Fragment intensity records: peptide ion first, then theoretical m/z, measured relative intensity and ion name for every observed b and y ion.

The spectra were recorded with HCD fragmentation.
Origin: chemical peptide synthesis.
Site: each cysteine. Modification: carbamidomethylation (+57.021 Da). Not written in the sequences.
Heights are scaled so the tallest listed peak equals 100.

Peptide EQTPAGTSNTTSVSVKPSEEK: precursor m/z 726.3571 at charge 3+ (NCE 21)
258.108 -- 14 [b(2)],
276.155 -- 2 [y(2)],
295.145 -- 1 [y(5) 2+],
359.156 -- 16 [b(3)],
452.243 -- 1 [y(8) 2+],
527.246 -- 1 [b(5)],
545.293 -- 1 [y(10) 2+],
589.283 -- 2 [y(5)],
595.817 -- 1 [y(11) 2+],
646.341 -- 1 [y(12) 2+],
685.315 -- 1 [b(7)],
703.362 -- 3 [y(13) 2+],
746.878 -- 12 [y(14) 2+],
797.402 -- 7 [y(15) 2+],
825.913 -- 30 [y(16) 2+],
861.431 -- 8 [y(17) 2+],
903.478 -- 1 [y(8)],
909.958 -- 100 [y(18) 2+],
951.458 -- 2 [b(19) 2+],
960.481 -- 31 [y(19) 2+]

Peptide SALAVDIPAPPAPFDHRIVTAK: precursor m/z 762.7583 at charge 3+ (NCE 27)
147.113 -- 1 [y(1)],
159.076 -- 3 [b(2)],
272.160 -- 21 [b(3)],
319.198 -- 2 [y(3)],
343.198 -- 23 [b(4)],
412.759 -- 1 [y(7) 2+],
418.266 -- 1 [y(4)],
442.266 -- 10 [b(5)],
557.293 -- 16 [b(6)],
592.333 -- 1 [y(10) 2+],
670.377 -- 7 [b(7)],
676.378 -- 2 [y(12) 2+],
724.904 -- 70 [y(13) 2+],
760.423 -- 5 [y(14) 2+],
808.949 -- 100 [y(15) 2+],
824.510 -- 7 [y(7)],
865.491 -- 15 [y(16) 2+],
923.005 -- 26 [y(17) 2+],
972.539 -- 13 [y(18) 2+],
1008.057 -- 7 [y(19) 2+],
1183.658 -- 4 [y(10)],
1351.748 -- 3 [y(12)],
1448.801 -- 3 [y(13)]

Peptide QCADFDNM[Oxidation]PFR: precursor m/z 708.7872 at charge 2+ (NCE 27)
175.119 -- 19 [y(1)],
289.096 -- 33 [b(2)],
322.187 -- 6 [y(2)],
360.134 -- 10 [b(3)],
419.240 -- 100 [y(3)],
471.711 -- 9 [y(7) 2+],
475.161 -- 5 [b(4)],
529.224 -- 3 [y(8) 2+],
564.743 -- 6 [y(9) 2+],
566.276 -- 20 [y(4)],
622.229 -- 1 [b(5)],
644.758 -- 9 [y(10) 2+],
680.318 -- 50 [y(5)],
737.256 -- 2 [b(6)],
795.345 -- 70 [y(6)],
942.414 -- 57 [y(7)],
998.334 -- 1 [b(8)],
1057.441 -- 51 [y(8)],
1128.478 -- 65 [y(9)],
1288.509 -- 8 [y(10)]

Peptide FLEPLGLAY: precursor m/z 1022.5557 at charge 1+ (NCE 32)
182.081 -- 3 [y(1)],
253.118 -- 18 [y(2)],
261.160 -- 38 [b(2)],
366.202 -- 2 [y(3)],
390.202 -- 25 [b(3)],
423.224 -- 5 [y(4)],
487.255 -- 12 [b(4)],
536.308 -- 5 [y(5)],
600.339 -- 7 [b(5)],
633.361 -- 100 [y(6)],
657.361 -- 28 [b(6)],
762.403 -- 5 [y(7)],
770.445 -- 20 [b(7)],
841.482 -- 11 [b(8)]

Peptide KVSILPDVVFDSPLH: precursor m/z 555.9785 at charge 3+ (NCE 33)
156.077 -- 100 [y(1)],
228.171 -- 3 [b(2)],
269.161 -- 9 [y(2)],
315.203 -- 2 [b(3)],
319.715 -- 1 [b(6) 2+],
358.174 -- 9 [y(6) 2+],
366.214 -- 42 [y(3)],
377.229 -- 2 [b(7) 2+],
407.708 -- 2 [y(7) 2+],
426.763 -- 3 [b(8) 2+],
428.287 -- 7 [b(4)],
453.246 -- 36 [y(4)],
476.297 -- 1 [b(9) 2+],
541.371 -- 31 [b(5)],
563.282 -- 2 [y(10) 2+],
568.273 -- 37 [y(5)],
607.345 -- 1 [b(11) 2+],
715.341 -- 61 [y(6)],
753.451 -- 47 [b(7)],
814.409 -- 14 [y(7)],
852.519 -- 47 [b(8)],
913.478 -- 2 [y(8)],
951.587 -- 10 [b(9)],
1028.505 -- 1 [y(9)]

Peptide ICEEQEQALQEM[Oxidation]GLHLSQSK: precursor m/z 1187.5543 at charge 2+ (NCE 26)
234.145 -- 20 [y(2)],
274.122 -- 23 [b(2)],
362.203 -- 21 [y(3)],
403.165 -- 27 [b(3)],
449.235 -- 100 [y(4)],
532.207 -- 38 [b(4)],
562.320 -- 63 [y(5)],
660.266 -- 37 [b(5)],
699.378 -- 91 [y(6)],
789.308 -- 37 [b(6)],
812.462 -- 16 [y(7)],
869.484 -- 43 [y(8)],
917.367 -- 35 [b(7)],
921.954 -- 39 [y(16) 2+],
986.476 -- 19 [y(17) 2+],
988.404 -- 66 [b(8)],
1016.519 -- 47 [y(9)],
1050.997 -- 32 [y(18) 2+],
1101.488 -- 49 [b(9)],
1131.012 -- 32 [y(19) 2+],
1145.562 -- 70 [y(10)],
1229.547 -- 30 [b(10)],
1273.620 -- 81 [y(11)],
1358.589 -- 16 [b(11)],
1386.705 -- 50 [y(12)],
1457.742 -- 49 [y(13)],
1585.800 -- 30 [y(14)],
1714.843 -- 13 [y(15)]

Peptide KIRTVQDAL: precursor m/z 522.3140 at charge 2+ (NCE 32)
132.102 -- 33 [y(1)],
203.139 -- 22 [y(2)],
242.186 -- 6 [b(2)],
363.735 -- 15 [b(6) 2+],
421.248 -- 100 [b(7) 2+],
456.767 -- 41 [b(8) 2+],
598.404 -- 19 [b(5)],
726.462 -- 38 [b(6)],
802.442 -- 19 [y(7)],
841.489 -- 67 [b(7)],
912.526 -- 34 [b(8)],
915.526 -- 17 [y(8)]

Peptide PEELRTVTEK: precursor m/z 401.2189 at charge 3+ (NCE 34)
147.113 -- 81 [y(1)],
227.103 -- 46 [b(2)],
276.155 -- 10 [y(2)],
313.169 -- 9 [b(5) 2+],
356.145 -- 12 [b(3)],
363.693 -- 24 [b(6) 2+],
377.203 -- 22 [y(3)],
423.756 -- 22 [y(7) 2+],
488.277 -- 27 [y(8) 2+],
528.272 -- 18 [b(9) 2+],
552.798 -- 100 [y(9) 2+],
825.446 -- 12 [b(7)]

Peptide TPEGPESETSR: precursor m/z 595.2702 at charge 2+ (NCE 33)
175.119 -- 11 [y(1)],
199.108 -- 40 [b(2)],
262.151 -- 3 [y(2)],
328.150 -- 14 [b(3)],
363.199 -- 10 [y(3)],
385.172 -- 11 [b(4)],
403.188 -- 12 [y(7) 2+],
431.699 -- 6 [y(8) 2+],
492.241 -- 8 [y(4)],
544.746 -- 100 [y(10) 2+],
579.273 -- 22 [y(5)],
708.316 -- 5 [y(6)],
805.369 -- 39 [y(7)],
862.390 -- 81 [y(8)],
991.433 -- 47 [y(9)],
1088.485 -- 7 [y(10)]

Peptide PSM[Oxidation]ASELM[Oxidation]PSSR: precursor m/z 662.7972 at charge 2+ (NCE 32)
175.119 -- 20 [y(1)],
185.092 -- 30 [b(2)],
262.151 -- 6 [y(2)],
332.127 -- 25 [b(3)],
403.165 -- 23 [b(4)],
446.236 -- 100 [y(4)],
593.271 -- 26 [y(5)],
706.355 -- 35 [y(6)],
732.323 -- 6 [b(7)],
835.398 -- 20 [y(7)],
922.430 -- 46 [y(8)],
993.467 -- 43 [y(9)],
1227.534 -- 17 [y(11)]